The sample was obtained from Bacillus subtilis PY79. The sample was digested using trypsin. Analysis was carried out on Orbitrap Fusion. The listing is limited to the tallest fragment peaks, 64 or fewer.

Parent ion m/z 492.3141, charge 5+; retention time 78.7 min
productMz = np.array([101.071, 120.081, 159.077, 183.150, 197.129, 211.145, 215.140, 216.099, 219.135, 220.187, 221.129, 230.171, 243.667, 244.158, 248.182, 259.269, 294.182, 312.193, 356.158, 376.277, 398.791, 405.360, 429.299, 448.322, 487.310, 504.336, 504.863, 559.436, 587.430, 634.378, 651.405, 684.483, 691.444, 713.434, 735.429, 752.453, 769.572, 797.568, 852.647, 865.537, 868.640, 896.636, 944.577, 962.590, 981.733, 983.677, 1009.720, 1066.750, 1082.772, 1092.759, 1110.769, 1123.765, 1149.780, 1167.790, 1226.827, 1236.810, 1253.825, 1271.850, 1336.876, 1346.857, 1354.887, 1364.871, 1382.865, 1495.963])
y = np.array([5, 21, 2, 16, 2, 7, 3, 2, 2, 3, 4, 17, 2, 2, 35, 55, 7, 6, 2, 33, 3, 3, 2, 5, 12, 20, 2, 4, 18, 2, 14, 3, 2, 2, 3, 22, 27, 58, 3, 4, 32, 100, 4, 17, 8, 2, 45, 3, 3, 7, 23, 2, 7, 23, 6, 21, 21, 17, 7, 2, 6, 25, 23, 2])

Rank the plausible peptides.
[TMT6plex]-K[TMT6plex]PIVITGSQIPITFQK[TMT6plex] (99%)

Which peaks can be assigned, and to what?
101.071: Imm-Q | 120.081: Imm-F | 159.077: internal TG | 183.150: internal PI-CO | 197.129: internal IT-H2O | 211.145: internal PI | 215.140: internal IT | 216.099: internal SQ | 230.171: whole tag | 244.158: y2-NH3(2+) | 294.182: internal PIT-H2O | 312.193: internal PIT | 376.277: y1 | 487.310: y2-NH3 | 504.336: y2 | 559.436: a1 | 587.430: b1 | 634.378: y3-NH3 | 651.405: y3 | 684.483: b2 | 735.429: y4-NH3 | 752.453: y4 | 769.572: a3 | 797.568: b3 | 865.537: y5 | 868.640: a4 | 896.636: b4 | 944.577: y6-H2O | 962.590: y6 | 1009.720: b5 | 1082.772: a6 | 1092.759: b6-H2O | 1110.769: b6 | 1149.780: b7-H2O | 1167.790: b7 | 1236.810: b8-H2O | 1364.871: b9-H2O | 1495.963: b10

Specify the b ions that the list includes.
b1, b2, b3, b4, b5, b6, b7 and b10.